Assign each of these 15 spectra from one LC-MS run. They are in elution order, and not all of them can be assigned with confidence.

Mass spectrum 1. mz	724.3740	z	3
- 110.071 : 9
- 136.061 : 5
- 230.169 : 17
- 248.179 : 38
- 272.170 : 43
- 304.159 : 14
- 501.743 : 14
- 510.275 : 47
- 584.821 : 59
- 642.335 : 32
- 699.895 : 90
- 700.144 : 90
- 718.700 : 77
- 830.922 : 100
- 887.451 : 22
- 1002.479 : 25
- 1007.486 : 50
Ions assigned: 272.170 y2; 510.275 y4; 584.821 y7²⁺; 642.335 y8²⁺; 887.451 b5; 1002.479 b6; 501.743 b6²⁺; 830.922 b9²⁺; 110.071 H immonium; 230.169 tag ion
Best match: [+229.1629]-AREWDDWK[+229.1629]DTHPR via the M+1 peak 85%; or another sequence or form 15%
Intensity explained: 50%
Backbone bonds with an ion: 4 of 12
Residues the ladder does not order: A1-D5, W7-D9, T10-H11, P12-R13

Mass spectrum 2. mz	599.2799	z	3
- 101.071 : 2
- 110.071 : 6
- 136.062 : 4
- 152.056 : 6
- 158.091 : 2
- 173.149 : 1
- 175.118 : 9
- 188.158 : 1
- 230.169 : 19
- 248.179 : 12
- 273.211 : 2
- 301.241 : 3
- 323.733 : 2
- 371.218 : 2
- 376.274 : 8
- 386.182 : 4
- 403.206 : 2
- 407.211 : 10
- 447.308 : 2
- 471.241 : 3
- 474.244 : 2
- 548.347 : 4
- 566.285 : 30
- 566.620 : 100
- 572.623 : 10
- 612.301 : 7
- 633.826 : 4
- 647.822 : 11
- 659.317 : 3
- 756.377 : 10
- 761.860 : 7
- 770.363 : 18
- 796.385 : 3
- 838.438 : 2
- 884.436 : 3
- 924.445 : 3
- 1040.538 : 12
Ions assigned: 175.118 y1; 403.206 y3; 474.244 y4; 659.317 y6; 756.377 y7; 884.436 y8; 158.091 y1-NH3; 386.182 y3-NH3; 407.211 b5-H3PO4²⁺; 471.241 b6-H3PO4²⁺; 612.301 b9-H3PO4²⁺; 647.822 b10-H3PO4²⁺; 761.860 b12-H3PO4²⁺; 566.285 p-H3PO4³⁺; 101.071 Q immonium; 230.169 tag ion; 566.620 p-H3PO4³⁺ 13C
Best match: [+229.1629]-GWS[+79.9663]RDQPGQAPMR via the M+1 peak 99%
Intensity explained: 68%
Backbone bonds with an ion: 6 of 12
Residues the ladder does not order: G1-D5, G8-Q9, P11-M12

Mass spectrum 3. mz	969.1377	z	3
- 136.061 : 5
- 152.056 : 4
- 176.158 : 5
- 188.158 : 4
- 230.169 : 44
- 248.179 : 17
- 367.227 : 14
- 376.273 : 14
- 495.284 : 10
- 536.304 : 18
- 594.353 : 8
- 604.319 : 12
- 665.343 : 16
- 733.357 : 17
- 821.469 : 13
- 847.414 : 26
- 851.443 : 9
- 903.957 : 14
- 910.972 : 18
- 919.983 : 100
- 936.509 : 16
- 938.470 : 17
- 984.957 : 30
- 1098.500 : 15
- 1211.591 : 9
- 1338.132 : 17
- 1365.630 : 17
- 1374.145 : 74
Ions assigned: 376.273 y1; 536.304 y2; 665.343 y3; 851.443 y5; 938.470 y6; 1098.500 y7; 1211.591 y8; 984.957 y14²⁺; 367.227 b1; 495.284 b2; 594.353 b3; 821.469 b5; 936.509 b6; 604.319 b8²⁺; 733.357 b10²⁺; 847.414 b12²⁺; 903.957 b13²⁺; 230.169 tag ion
Best match: [+229.1629]-HQVLNDRDEEVELC[+57.0215]SSVEC[+57.0215]K[+229.1629] via the M+1 peak 99%
Intensity explained: 54%
Backbone bonds with an ion: 14 of 19
Residues the ladder does not order: L4-N5, R7-D8, V11-E12, S16-V17

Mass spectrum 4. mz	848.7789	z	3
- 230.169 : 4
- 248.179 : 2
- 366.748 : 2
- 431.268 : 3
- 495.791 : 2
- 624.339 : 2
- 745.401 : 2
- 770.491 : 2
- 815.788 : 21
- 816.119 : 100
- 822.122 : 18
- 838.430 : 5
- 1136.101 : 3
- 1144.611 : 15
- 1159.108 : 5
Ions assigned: 366.748 y4²⁺; 431.268 y5²⁺; 495.791 y6²⁺; 624.339 y8²⁺; 745.401 y10²⁺; 838.430 y12²⁺; 770.491 b4-H3PO4; 815.788 p-H3PO4³⁺; 230.169 tag ion; 816.119 p-H3PO4³⁺ 13C
Best match: [+229.1629]-GGK[+229.1629]S[+79.9663]GELEQEEERLSK[+229.1629] via the M+1 peak 90%
Intensity explained: 77%
Backbone bonds with an ion: 6 of 15
Residues the ladder does not order: G1-S4, G5-E6, L7-E8, Q9-E10, R13-K16

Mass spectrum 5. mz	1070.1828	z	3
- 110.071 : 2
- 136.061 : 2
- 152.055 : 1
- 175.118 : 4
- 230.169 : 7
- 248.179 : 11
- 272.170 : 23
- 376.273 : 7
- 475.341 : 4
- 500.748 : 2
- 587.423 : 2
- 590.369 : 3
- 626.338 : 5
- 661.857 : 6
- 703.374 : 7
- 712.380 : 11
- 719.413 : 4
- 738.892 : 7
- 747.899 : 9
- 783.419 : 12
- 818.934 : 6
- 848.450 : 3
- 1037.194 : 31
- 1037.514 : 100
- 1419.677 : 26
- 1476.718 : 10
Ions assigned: 175.118 y1; 272.170 y2; 587.423 b1; 626.338 b8²⁺; 661.857 b9²⁺; 712.380 b10²⁺; 747.899 b11²⁺; 783.419 b12²⁺; 818.934 b13²⁺; 500.748 y8-H3PO4²⁺; 703.374 b10-H2O²⁺; 738.892 b11-H2O²⁺; 1037.194 p-H3PO4³⁺; 230.169 tag ion
Best match: [+229.1629]-K[+229.1629]ASATC[+57.0215]SSATAAASSGLEEWTSRS[+79.9663]PR via the M+1 peak 65%; or [+229.1629]-K[+229.1629]ASATC[+57.0215]SSATAAASSGLEEWTS[+79.9663]RSPR via the M+1 peak 10%; or [+229.1629]-K[+229.1629]ASATC[+57.0215]SSATAAASS[+79.9663]GLEEWTSRSPR via the M+1 peak 5%; or [+229.1629]-K[+229.1629]ASATC[+57.0215]SSATAAAS[+79.9663]SGLEEWTSRSPR via the M+1 peak 5%; or another sequence or form 15%

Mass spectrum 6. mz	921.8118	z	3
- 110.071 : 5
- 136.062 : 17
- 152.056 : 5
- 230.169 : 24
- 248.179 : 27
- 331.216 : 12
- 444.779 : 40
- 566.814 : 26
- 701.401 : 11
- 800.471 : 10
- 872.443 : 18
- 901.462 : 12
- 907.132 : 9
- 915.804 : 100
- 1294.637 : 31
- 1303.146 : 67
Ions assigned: 444.779 y5²⁺; 566.814 y7²⁺; 331.216 b1; 701.401 b4; 800.471 b5; 1294.637 b18²⁺; 915.804 p-NH3³⁺; 230.169 tag ion
Best match: [+229.1629]-TIQEVLEEQSEDEDREAK[+229.1629]R via the M+1 peak 90%
Intensity explained: 62%
Backbone bonds with an ion: 6 of 18
Residues the ladder does not order: I2-E4, L6-D12, E13-D14, R15-K18

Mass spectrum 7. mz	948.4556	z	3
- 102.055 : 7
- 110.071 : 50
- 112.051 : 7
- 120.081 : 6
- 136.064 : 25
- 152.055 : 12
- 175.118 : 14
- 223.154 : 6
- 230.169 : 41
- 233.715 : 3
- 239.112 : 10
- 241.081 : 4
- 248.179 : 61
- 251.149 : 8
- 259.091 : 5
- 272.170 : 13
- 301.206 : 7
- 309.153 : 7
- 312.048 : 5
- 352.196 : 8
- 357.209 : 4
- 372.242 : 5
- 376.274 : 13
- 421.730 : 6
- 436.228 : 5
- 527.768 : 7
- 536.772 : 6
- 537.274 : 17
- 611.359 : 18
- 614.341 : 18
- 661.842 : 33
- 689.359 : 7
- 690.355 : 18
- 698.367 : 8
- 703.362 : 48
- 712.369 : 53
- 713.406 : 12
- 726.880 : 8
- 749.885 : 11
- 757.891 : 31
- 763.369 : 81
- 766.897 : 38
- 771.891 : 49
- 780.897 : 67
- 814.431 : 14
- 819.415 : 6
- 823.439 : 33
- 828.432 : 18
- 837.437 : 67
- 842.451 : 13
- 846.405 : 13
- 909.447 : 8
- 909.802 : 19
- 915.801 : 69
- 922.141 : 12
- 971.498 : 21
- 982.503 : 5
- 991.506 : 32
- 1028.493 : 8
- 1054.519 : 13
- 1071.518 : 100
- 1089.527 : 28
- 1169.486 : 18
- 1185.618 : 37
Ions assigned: 175.118 y1; 436.228 y3; 537.274 y4; 763.369 y6; 1169.486 y9; 301.206 b1; 372.242 b2; 614.341 b4; 713.406 b5; 842.451 b6; 971.498 b7; 1185.618 b9; 661.842 b10²⁺; 712.369 b11²⁺; 780.897 b12²⁺; 837.437 b13²⁺; 846.405 y7-H3PO4; 1071.518 y9-H3PO4; 1054.519 b8-H2O; 703.362 b11-H2O²⁺; 771.891 b12-H2O²⁺; 828.432 b13-H2O²⁺; 991.506 b16-H3PO4²⁺; 223.154 int LH-CO; 239.112 int HT; 241.081 int EE-H2O; 251.149 int LH; 259.091 int EE; 352.196 int TLH; 102.055 E immonium; 110.071 H immonium; 120.081 F immonium; 230.169 tag ion
Best match: [+229.1629]-AANQVEETLHTHLPQT[+79.9663]PETNFR via the M+1 peak 99%
Intensity explained: 63%
Backbone bonds with an ion: 15 of 21
Residues the ladder does not order: N3-Q4, T8-L9, P14-T16, P17-E18, N20-F21

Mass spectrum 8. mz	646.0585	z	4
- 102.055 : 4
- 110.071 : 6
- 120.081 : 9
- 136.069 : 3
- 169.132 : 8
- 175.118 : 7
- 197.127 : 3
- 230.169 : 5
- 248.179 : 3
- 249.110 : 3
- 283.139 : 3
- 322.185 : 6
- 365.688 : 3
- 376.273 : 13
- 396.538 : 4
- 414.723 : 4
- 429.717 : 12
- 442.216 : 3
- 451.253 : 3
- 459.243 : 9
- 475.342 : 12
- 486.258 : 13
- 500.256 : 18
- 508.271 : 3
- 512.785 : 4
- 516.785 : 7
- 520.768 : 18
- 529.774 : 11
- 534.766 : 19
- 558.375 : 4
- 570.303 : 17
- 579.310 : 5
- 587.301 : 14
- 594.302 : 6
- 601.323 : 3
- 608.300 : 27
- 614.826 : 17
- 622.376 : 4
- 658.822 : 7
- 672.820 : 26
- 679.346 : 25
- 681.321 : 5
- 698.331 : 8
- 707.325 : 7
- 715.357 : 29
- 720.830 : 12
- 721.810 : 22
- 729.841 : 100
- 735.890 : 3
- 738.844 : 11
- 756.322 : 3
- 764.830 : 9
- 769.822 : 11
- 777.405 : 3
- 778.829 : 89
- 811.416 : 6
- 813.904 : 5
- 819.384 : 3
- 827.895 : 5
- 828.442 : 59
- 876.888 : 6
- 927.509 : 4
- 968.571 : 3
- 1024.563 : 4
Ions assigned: 175.118 y1; 322.185 y2; 459.243 y3; 587.301 y4; 715.357 y5; 828.442 y6; 414.723 y6²⁺; 927.509 y7; 1024.563 y8; 512.785 y8²⁺; 500.256 b6²⁺; 721.810 b9²⁺; 778.829 b10²⁺; 876.888 b12²⁺; 442.216 y3-NH3; 698.331 y5-NH3; 811.416 y6-NH3; 534.766 b7-H3PO4²⁺; 608.300 b8-H3PO4²⁺; 672.820 b9-H3PO4²⁺; 729.841 b10-H3PO4²⁺; 769.822 b10-H2O²⁺; 827.895 b12-H3PO4²⁺; 169.132 int PV-CO; 197.127 int PV; 102.055 E immonium; 110.071 H immonium; 120.081 F immonium; 230.169 tag ion
Best match: [+229.1629]-FTYRSDS[+79.9663]FENPVLQQHFR via the M+1 peak 95%
Intensity explained: 66%
Backbone bonds with an ion: 10 of 17
Residues the ladder does not order: F1-D6, S7-E9

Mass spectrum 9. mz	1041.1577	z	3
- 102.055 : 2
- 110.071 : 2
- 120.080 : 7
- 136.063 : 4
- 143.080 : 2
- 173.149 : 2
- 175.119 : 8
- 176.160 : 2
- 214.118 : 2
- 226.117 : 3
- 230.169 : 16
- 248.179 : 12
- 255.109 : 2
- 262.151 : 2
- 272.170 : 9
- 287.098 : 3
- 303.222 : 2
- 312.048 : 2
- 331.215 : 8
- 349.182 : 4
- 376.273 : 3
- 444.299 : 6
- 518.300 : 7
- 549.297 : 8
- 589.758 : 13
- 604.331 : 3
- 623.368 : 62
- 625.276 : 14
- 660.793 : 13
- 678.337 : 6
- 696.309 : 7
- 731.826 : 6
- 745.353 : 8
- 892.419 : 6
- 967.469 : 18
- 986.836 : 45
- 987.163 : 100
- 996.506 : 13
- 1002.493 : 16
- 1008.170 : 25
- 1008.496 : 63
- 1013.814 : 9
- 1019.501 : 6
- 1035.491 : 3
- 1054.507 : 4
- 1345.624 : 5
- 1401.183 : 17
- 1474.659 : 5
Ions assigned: 175.119 y1; 262.151 y2; 349.182 y3; 549.297 y5; 678.337 y6; 518.300 y7²⁺; 623.368 y9²⁺; 331.215 b1; 444.299 b2; 604.331 b3; 967.469 b6; 1054.507 b7; 1345.624 b10; 1474.659 b11; 303.222 a1; 1008.170 p-H3PO4³⁺; 102.055 E immonium; 120.080 F immonium; 230.169 tag ion; 1008.496 p-H3PO4³⁺ 13C
Best match: [+229.1629]-TIC[+57.0215]TFDSSGFESM[+15.9949]S[+79.9663]PIK[+229.1629]ETVSSR via the M+1 peak 85%; or [+229.1629]-TIC[+57.0215]TFDSSGFES[+79.9663]M[+15.9949]SPIK[+229.1629]ETVSSR via the M+1 peak 10%
Intensity explained: 45%
Backbone bonds with an ion: 14 of 22
Residues the ladder does not order: T4-D6, S8-F10, S12-S14, P15-I16, T19-V20

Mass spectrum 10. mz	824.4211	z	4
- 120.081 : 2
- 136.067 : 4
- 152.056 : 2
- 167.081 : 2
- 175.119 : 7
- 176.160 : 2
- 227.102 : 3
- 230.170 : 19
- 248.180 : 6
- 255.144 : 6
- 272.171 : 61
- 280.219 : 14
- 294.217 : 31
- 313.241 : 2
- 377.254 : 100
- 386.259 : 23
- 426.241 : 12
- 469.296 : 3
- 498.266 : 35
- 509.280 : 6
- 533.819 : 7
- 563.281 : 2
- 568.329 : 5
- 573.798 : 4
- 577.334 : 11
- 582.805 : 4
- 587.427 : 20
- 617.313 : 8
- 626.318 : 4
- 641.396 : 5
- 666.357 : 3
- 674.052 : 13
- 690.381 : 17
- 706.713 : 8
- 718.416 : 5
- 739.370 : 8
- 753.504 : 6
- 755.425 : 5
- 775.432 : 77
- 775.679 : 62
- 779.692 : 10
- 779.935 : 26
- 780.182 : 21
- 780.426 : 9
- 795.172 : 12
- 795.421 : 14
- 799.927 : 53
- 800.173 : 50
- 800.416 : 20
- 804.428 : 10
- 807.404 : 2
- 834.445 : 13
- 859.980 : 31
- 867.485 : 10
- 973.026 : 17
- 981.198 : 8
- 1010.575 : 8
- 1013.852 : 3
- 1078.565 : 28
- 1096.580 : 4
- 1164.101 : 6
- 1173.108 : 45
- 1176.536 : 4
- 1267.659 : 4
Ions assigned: 175.119 y1; 272.171 y2; 498.266 y4; 1176.536 y10; 587.427 b1; 294.217 b1²⁺; 426.241 b3²⁺; 582.805 b6²⁺; 626.318 b7²⁺; 739.370 b9²⁺; 706.713 b12³⁺; 255.144 y2-NH3; 666.357 y6-H3PO4; 1078.565 y10-H3PO4; 718.416 y11-H3PO4²⁺; 859.980 y13-H3PO4²⁺; 973.026 y15-H3PO4²⁺; 753.504 b3-H3PO4; 834.445 b3-NH3; 377.254 b3-H3PO4²⁺; 469.296 b5-H3PO4²⁺; 509.280 b5-H2O²⁺; 533.819 b6-H3PO4²⁺; 573.798 b6-H2O²⁺; 577.334 b7-H3PO4²⁺; 617.313 b7-H2O²⁺; 690.381 b9-H3PO4²⁺; 1010.575 b12-H3PO4²⁺; 1173.108 b14-NH3²⁺; 227.102 int PE; 641.396 int PWK[+229.1629]; 867.485 int PEPWK[+229.1629]; 120.081 F immonium; 230.170 tag ion
Best match: [+229.1629]-K[+229.1629]PS[+79.9663]PSESPEPWK[+229.1629]PFPAVS[+79.9663]PEPR via the M+1 peak 98%
Intensity explained: 54%
Backbone bonds with an ion: 9 of 21
Residues the ladder does not order: P2-S3, P4-E6, P8-E9, P10-K12, P13-S18, P19-E20

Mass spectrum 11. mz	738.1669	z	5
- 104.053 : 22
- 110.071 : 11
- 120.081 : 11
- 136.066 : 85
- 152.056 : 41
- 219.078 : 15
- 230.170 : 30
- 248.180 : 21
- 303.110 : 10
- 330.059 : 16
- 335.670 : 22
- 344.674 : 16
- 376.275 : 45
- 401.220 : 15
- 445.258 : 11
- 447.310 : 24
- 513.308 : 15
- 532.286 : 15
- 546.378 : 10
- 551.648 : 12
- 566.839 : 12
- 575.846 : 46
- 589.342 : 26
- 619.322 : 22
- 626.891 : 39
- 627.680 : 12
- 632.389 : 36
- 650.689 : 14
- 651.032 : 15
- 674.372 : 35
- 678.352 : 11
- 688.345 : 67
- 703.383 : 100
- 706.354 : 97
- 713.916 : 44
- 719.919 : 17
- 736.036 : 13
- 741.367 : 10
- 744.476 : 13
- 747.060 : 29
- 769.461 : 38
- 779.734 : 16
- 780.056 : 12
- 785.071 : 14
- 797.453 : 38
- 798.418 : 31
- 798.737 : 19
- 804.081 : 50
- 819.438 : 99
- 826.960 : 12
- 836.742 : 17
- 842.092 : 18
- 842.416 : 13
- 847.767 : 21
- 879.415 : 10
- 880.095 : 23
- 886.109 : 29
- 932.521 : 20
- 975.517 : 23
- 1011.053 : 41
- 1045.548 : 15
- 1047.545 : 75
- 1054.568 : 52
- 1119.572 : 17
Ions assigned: 376.275 y1; 626.891 y6²⁺; 719.919 y8²⁺; 769.461 y9²⁺; 513.308 y9³⁺; 826.960 y10²⁺; 551.648 y10³⁺; 589.342 y11³⁺; 627.680 y12³⁺; 736.036 y15³⁺; 836.742 y18³⁺; 445.258 b2; 532.286 b3; 619.322 b4; 706.354 b5; 819.438 b6; 932.521 b7; 1047.545 b8; 1011.053 y14-H3PO4²⁺; 1054.568 y15-H3PO4²⁺; 688.345 b5-H2O; 219.078 int MS; 303.110 int MGN; 104.053 M immonium; 120.081 F immonium; 230.170 tag ion
Best match: [+229.1629]-SQSSSLLDMGNMSAS[+79.9663]DLDVADRTK[+229.1629]FDK[+229.1629] via the M+1 peak 90%; or [+229.1629]-SQSSSLLDMGNMS[+79.9663]ASDLDVADRTK[+229.1629]FDK[+229.1629] via the M+1 peak 10%
Intensity explained: 46%
Backbone bonds with an ion: 16 of 26
Residues the ladder does not order: S1-Q2, G10-M12, S13-S15, A20-D21, R22-D26

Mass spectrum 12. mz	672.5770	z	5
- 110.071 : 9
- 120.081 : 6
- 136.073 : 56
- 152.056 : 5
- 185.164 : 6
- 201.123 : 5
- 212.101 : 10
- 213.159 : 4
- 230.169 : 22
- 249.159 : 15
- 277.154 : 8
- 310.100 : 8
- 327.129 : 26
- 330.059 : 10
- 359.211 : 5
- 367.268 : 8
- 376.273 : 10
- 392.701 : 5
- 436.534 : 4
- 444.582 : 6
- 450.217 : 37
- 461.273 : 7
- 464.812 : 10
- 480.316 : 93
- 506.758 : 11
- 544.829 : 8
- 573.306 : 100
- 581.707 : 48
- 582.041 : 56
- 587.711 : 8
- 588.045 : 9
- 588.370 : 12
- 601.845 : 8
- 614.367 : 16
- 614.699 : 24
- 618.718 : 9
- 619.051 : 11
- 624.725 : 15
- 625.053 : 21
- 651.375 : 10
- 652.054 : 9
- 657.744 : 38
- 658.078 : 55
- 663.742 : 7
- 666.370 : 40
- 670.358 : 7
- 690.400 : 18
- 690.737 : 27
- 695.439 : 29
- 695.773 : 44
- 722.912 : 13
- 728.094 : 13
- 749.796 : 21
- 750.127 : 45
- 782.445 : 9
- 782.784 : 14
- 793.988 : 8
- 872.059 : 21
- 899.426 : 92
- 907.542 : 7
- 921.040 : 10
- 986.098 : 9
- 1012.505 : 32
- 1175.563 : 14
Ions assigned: 376.273 y1; 367.268 y2²⁺; 480.316 y4²⁺; 921.040 y9²⁺; 614.367 y9³⁺; 690.400 y11³⁺; 728.094 y12³⁺; 782.445 y13³⁺; 359.211 b1; 573.306 b3; 670.358 b4; 899.426 b6; 1012.505 b7; 1175.563 b8; 872.059 y9-H3PO4²⁺; 986.098 y11-H3PO4²⁺; 185.164 int IV-CO; 212.101 int PN; 213.159 int IV; 249.159 int LY-CO; 277.154 int LY; 327.129 int DPN; 120.081 F immonium; 136.073 Y immonium; 230.169 tag ion; 614.699 y9³⁺ 13C; 690.737 y11³⁺ 13C; 782.784 y13³⁺ 13C
Best match: [+229.1629]-EVDPNDLYIVEPLK[+229.1629]FS[+79.9663]PEK[+229.1629]K[+229.1629] via the M+2 peak 99%
Intensity explained: 51%
Backbone bonds with an ion: 11 of 19
Residues the ladder does not order: V2-D3, N5-D6, V10-E11, P12-S16, P17-E18

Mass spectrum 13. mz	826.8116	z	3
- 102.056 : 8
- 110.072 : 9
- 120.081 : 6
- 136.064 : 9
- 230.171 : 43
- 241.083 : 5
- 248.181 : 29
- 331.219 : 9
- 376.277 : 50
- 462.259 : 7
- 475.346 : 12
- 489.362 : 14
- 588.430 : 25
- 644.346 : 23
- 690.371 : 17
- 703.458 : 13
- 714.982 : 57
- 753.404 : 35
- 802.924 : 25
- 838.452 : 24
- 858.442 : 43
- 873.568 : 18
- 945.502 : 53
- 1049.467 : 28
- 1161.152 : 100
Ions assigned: 376.277 y1; 489.362 y2; 588.430 y3; 703.458 y4; 873.568 y6; 714.982 y9²⁺; 331.219 b1; 462.259 b2; 690.371 b4; 1049.467 b7; 753.404 b9²⁺; 838.452 b11²⁺; 945.502 b13²⁺; 102.056 E immonium; 230.171 tag ion
Best match: [+229.1629]-TMLDEDDVK[+229.1629]VAVDVLK[+229.1629] via the M+1 peak 99%
Intensity explained: 61%
Backbone bonds with an ion: 11 of 15
Residues the ladder does not order: L3-D4, E5-D7, V8-K9

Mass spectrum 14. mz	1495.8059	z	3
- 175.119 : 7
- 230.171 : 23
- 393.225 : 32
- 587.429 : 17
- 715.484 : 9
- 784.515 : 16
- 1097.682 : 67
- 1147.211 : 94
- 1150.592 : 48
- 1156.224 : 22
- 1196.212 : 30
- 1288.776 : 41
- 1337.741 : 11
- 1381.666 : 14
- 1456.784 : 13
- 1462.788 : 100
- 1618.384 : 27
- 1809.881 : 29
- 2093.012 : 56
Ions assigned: 175.119 y1; 393.225 y3; 1150.592 y10; 1381.666 y12; 1809.881 y16; 2093.012 y19; 587.429 b1; 715.484 b2; 1196.212 b16²⁺; 1337.741 b19²⁺; 784.515 b3-H3PO4; 1097.682 b15-H3PO4²⁺; 1147.211 b16-H3PO4²⁺; 1288.776 b19-H3PO4²⁺; 230.171 tag ion
Best match: [+229.1629]-K[+229.1629]QS[+79.9663]LGELIGTLNAAK[+229.1629]VPADTEVVC[+57.0215]APPTAYIDFAR via the M+2 peak 85%; or [+229.1629]-K[+229.1629]QSLGELIGT[+79.9663]LNAAK[+229.1629]VPADTEVVC[+57.0215]APPTAYIDFAR via the M+2 peak 5%
Intensity explained: 75%
Backbone bonds with an ion: 8 of 34
Residues the ladder does not order: S3-V16, P17-D19, T20-V23, C24-A25, P26-D32, F33-A34

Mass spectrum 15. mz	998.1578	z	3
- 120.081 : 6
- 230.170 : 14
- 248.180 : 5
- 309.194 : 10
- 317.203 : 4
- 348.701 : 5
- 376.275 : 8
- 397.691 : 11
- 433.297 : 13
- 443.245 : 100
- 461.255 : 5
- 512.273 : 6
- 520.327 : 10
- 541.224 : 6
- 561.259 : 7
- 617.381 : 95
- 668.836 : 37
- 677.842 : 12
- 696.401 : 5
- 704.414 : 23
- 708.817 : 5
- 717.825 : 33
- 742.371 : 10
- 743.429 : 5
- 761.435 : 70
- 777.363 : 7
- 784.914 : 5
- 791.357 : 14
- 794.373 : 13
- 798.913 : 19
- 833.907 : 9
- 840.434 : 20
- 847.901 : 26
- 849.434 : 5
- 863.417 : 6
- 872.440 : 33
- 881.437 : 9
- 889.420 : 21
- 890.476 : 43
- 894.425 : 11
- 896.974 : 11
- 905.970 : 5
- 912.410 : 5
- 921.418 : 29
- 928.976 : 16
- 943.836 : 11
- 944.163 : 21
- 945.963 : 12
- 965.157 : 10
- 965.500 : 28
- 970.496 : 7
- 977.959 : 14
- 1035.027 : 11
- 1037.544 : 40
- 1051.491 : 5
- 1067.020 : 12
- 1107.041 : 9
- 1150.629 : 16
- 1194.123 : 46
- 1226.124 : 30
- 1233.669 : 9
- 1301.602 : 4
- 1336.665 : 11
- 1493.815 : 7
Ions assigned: 376.275 y1; 433.297 y2; 520.327 y3; 617.381 y4; 309.194 y4²⁺; 704.414 y5; 761.435 y6; 890.476 y7; 1037.544 y8; 1150.629 y9; 1226.124 y20²⁺; 317.203 b1; 541.224 b3; 794.373 b5; 397.691 b5²⁺; 561.259 b8²⁺; 717.825 b11²⁺; 791.357 b12²⁺; 847.901 b13²⁺; 921.418 b14²⁺; 977.959 b15²⁺; 1051.491 b16²⁺; 743.429 y6-H2O; 1233.669 y10-CH4SO; 1493.815 y12-CH4SO; 1194.123 y20-CH4SO²⁺; 443.245 b3-H3PO4; 696.401 b5-H3PO4; 348.701 b5-H3PO4²⁺; 512.273 b8-H3PO4²⁺; 1301.602 b10-H2O; 1336.665 b11-H3PO4; 668.836 b11-H3PO4²⁺; 708.817 b11-H2O²⁺; 742.371 b12-H3PO4²⁺; 798.913 b13-H3PO4²⁺; 912.410 b14-H2O²⁺; 928.976 b15-H3PO4²⁺; 1067.020 b17-H3PO4²⁺; 965.157 p-H3PO4³⁺; 120.081 F immonium; 230.170 tag ion; 965.500 p-H3PO4³⁺ 13C
Best match: [+229.1629]-SGS[+79.9663]PRPTEPTDFLM[+15.9949]LFEGSPSGK[+229.1629] via the M+1 peak 98%
Intensity explained: 79%
Backbone bonds with an ion: 16 of 22
Residues the ladder does not order: G2-S3, P4-R5, P6-E8, P9-D11

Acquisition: organism=Homo sapiens. Conditions of this sample: strain: NCI-H1155; material: cells; health: lung cancer cell line; dose: 1 µM; time: 3 h; extract: IMAC phosphopeptide enrichment; tmt channels: DMSO vehicle, foretinib, cabozantinib (duplicates each). Enzyme: trypsin. Source instrument: Q Exactive.